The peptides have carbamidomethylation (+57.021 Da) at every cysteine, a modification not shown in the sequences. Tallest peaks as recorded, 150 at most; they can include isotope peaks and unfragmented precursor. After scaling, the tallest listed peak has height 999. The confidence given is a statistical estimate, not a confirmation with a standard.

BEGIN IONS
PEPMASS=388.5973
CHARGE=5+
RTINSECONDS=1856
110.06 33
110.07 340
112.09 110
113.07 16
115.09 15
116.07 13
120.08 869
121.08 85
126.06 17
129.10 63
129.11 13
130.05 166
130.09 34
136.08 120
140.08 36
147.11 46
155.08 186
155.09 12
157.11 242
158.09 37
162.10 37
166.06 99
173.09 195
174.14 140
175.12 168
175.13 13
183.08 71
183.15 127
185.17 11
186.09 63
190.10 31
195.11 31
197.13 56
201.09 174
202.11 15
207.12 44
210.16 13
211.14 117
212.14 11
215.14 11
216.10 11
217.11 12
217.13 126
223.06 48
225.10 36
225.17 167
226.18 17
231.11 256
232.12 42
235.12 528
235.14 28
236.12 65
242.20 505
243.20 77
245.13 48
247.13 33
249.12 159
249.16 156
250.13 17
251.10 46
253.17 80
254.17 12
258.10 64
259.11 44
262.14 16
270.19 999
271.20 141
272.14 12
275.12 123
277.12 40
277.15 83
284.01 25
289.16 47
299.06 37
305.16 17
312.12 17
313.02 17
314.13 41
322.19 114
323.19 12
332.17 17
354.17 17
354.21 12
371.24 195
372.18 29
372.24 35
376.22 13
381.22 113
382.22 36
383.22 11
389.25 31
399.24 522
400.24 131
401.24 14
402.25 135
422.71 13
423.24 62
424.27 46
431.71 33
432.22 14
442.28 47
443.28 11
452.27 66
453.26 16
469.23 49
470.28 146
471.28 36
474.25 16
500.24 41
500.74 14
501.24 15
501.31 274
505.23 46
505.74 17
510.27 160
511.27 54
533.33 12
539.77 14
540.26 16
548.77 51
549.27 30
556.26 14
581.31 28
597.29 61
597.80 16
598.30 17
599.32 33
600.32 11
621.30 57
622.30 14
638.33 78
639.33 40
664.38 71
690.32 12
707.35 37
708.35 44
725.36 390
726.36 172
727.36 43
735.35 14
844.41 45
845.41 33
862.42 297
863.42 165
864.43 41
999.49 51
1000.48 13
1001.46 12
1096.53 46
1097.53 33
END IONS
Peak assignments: 110.07 H immonium, 112.09 R-NH3 immonium, 120.08 F immonium, 121.08 F immonium iso1, 129.11 a1, 157.11 y1-H2O, 158.09 y1-NH3, 173.09 int(EA-CO), 175.12 y1, 183.08 int(EA-H2O), 195.11 int(PP), 201.09 int(EA), 207.12 int(PH-CO), 216.10 int(SQ), 217.13 int(FP-CO), 225.10 int(HS), 231.11 int(TF-H2O), 232.12 int(TF-H2O) iso1, 235.12 int(PH), 236.12 int(PH) iso1, 242.20 a2, 243.20 a2 iso1, 245.13 int(FP), 247.13 int(HH-CO), 249.12 int(TF), 250.13 int(TF) iso1, 253.17 b2-NH3, 254.17 b2-NH3 iso1, 259.11 int(EF-H2O), 270.19 b2, 271.20 b2 iso1, 275.12 int(HH), 277.12 int(EF), 305.16 y2-NH3, 322.19 y2, 323.19 y2 iso1, 332.17 int(PPH), 371.24 a3, 372.18 int(PHH), 372.24 a3 iso1, 381.22 b3-H2O, 399.24 b3, 400.24 b3 iso1, 401.24 b3 iso2, 422.71 y7-H2O(2+), 423.24 y3, 431.71 y7(2+), 432.22 y7(2+) iso1, 442.28 a4, 443.28 a4 iso1, 452.27 b4-H2O, 469.23 int(PPHH), 470.28 b4, 471.28 b4 iso1, 500.24 y8(2+), 500.74 y8(2+) iso1, 501.24 y8(2+) iso2, 510.27 y4, 511.27 y4 iso1, 539.77 y9-H2O(2+), 540.26 y9-H2O(2+) iso1, 548.77 y9(2+), 549.27 y9(2+) iso1, 556.26 int(PPHHS), 581.31 b5-H2O, 597.29 y10(2+), 597.80 y10(2+) iso1, 598.30 y10(2+) iso2, 599.32 b5, 621.30 y5-NH3, 622.30 y5-NH3 iso1, 638.33 y5, 639.33 y5 iso1, 707.35 y6-H2O, 725.36 y6, 726.36 y6 iso1, 727.36 y6 iso2, 735.35 y12(2+), 844.41 y7-H2O, 845.41 y7-H2O iso1, 862.42 y7, 863.42 y7 iso1, 864.43 y7 iso2, 999.49 y8, 1096.53 y9, 1097.53 y9 iso1
Suggested sequence: RLEAEFPPHHSQSTFR (confidence 0.99)
Modified residues: none
Molecular formula: C86H127N27O25
Theoretical neutral mass: 1937.9496 Da
Precursor error: +0.2 ppm
Intensity explained: 75%
Precursor neutral mass: 1937.950 Da
Residues the ladder does not order: R1-L2

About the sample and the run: Biological source: Homo sapiens. Digestion: trypsin. MS/MS fragmentation: HCD.